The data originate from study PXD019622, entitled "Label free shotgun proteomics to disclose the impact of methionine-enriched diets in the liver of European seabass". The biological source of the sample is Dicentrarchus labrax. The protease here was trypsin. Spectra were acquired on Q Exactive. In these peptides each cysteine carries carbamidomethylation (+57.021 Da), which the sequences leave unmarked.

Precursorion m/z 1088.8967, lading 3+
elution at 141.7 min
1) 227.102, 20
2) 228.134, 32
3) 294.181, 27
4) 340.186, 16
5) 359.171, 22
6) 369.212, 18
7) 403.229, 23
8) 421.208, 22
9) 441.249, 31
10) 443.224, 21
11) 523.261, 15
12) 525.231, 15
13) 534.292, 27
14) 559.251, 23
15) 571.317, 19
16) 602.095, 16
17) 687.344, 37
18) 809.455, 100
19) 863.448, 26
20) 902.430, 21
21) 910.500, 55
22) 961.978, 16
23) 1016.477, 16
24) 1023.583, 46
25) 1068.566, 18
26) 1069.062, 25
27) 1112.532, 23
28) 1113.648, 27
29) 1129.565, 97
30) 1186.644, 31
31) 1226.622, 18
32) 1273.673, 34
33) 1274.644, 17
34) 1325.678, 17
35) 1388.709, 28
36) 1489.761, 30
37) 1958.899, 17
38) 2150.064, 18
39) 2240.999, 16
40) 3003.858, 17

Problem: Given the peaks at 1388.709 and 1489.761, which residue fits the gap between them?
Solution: Gap of 101.052 observed, consistent with residue mass 101.048 for threonine (T).

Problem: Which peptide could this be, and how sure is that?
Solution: INSQKPFNAEPPPELLTDSYITPSAIFFK
Conf.: 99%

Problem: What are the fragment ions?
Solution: 227.102 (int(EP)); 228.134 (b2); 294.181 (y2); 340.186 (int(PEL)); 359.171 (int(PFN)); 369.212 (int(PSAI)); 421.208 (int(EPPP)); 441.249 (y3); 443.224 (b4); 534.292 (int(PPPEL)); 559.251 (int(PFNAE)); 571.317 (b5); 809.455 (y7); 910.500 (y8); 1023.583 (y9); 1068.566 (y19++); 1069.062 (y19++ isotope); 1112.532 (b10-NH3); 1129.565 (b10); 1186.644 (y10); 1226.622 (b11); 1273.673 (y11); 1388.709 (y12); 1489.761 (y13)

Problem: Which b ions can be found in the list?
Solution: b2, b4, b5, b10 and b11.

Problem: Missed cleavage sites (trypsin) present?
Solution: The peptide contains none.